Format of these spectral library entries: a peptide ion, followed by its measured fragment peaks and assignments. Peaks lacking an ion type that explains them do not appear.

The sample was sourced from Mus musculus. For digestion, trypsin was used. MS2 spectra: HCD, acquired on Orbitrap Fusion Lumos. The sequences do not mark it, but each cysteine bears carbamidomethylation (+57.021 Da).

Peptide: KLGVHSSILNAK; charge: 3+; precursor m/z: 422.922
mass=110.071, int=47.5, assignment=imm. H; mass=129.102, int=100.0, assignment=y1-H2O; mass=130.086, int=18.0, assignment=y1-NH3; mass=147.112, int=35.6, assignment=y1; mass=218.150, int=5.2, assignment=y2
mass=303.174, int=4.8, assignment=b6-NH3 2+; mass=332.193, int=5.1, assignment=y3; mass=402.741, int=4.2, assignment=b8-H2O 2+; mass=435.246, int=16.5, assignment=y8 2+; mass=445.277, int=5.1, assignment=y4
mass=513.289, int=4.1, assignment=y10 2+; mass=569.829, int=6.3, assignment=y11 2+; mass=645.392, int=5.3, assignment=y6; mass=732.423, int=18.1, assignment=y7
ID confidence: very strong, 99%

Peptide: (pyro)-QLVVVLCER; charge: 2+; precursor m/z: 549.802
mass=171.149, int=22.9, assignment=int VV-CO; mass=175.118, int=8.7, assignment=y1; mass=199.144, int=18.3, assignment=int VV; mass=296.196, int=18.9, assignment=a3; mass=324.191, int=46.5, assignment=b3
mass=395.262, int=7.5, assignment=a4; mass=423.259, int=27.9, assignment=b4; mass=464.189, int=34.2, assignment=y3; mass=577.275, int=85.6, assignment=y4; mass=676.343, int=100.0, assignment=y5
mass=775.415, int=35.2, assignment=y6
ID confidence: very strong, 99%

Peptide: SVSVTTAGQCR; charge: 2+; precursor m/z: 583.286
mass=159.113, int=100.0, assignment=a2; mass=175.119, int=13.9, assignment=y1; mass=187.107, int=63.6, assignment=b2; mass=256.129, int=26.1, assignment=b3-H2O; mass=520.229, int=18.4, assignment=y4
mass=591.259, int=15.2, assignment=y5; mass=793.359, int=79.0, assignment=y7
ID confidence: very strong, 99%